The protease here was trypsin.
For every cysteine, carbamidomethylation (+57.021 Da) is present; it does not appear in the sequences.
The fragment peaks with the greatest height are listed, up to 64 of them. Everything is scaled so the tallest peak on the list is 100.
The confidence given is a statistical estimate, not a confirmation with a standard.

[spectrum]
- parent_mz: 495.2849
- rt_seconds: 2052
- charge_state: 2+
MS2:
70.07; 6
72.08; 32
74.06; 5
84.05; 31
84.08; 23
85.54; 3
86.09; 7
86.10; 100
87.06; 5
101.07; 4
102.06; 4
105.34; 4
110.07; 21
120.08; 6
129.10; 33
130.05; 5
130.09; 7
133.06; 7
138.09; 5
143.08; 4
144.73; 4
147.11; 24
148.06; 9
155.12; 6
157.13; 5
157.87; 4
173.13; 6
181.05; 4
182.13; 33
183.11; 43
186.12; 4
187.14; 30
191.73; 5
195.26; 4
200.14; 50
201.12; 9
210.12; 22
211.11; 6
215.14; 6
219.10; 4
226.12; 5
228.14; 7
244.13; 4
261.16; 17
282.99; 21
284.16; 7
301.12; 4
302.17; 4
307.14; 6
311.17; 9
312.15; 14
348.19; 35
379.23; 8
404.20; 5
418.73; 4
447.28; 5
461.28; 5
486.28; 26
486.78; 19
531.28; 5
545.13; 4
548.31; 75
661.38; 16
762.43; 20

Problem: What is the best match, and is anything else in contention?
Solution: QVTISISNK
Certainty: 99%
Runners-up: none close

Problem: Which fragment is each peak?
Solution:
86.10 immonium L/I
548.31 y5+
200.14 a2+
183.11 internal-VT-H2O
348.19 y3+
129.10 y1-H2O+
72.08 immonium V
84.05 immonium Q-NH3
187.14 internal-TI-CO
486.28 p-H2O++
147.11 y1+
84.08 immonium K-NH3
210.12 b2-H2O+
762.43 y7+
261.16 y2+
661.38 y6+
312.15 b3-NH3+
201.12 internal-VT
311.17 b3-H2O+
130.09 y1-NH3+
228.14 b2+
284.16 internal-TIS-H2O
215.14 internal-TI
173.13 internal-VT-CO
211.11 b2-NH3+
461.28 y4+
87.06 immonium N
74.06 immonium T
531.28 y5-NH3+
244.13 y2-NH3+
302.17 internal-TIS
101.07 a1+

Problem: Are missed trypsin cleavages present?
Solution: No missed cleavages.

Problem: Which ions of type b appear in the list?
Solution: b2.

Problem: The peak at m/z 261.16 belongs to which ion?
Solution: The peak at m/z 261.16 is the ion y2+, which here means the last 2 residues (NK), charge 1+.

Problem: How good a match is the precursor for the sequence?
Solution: Using the theoretical m/z of 495.2849, one obtains an error of -0.1 ppm.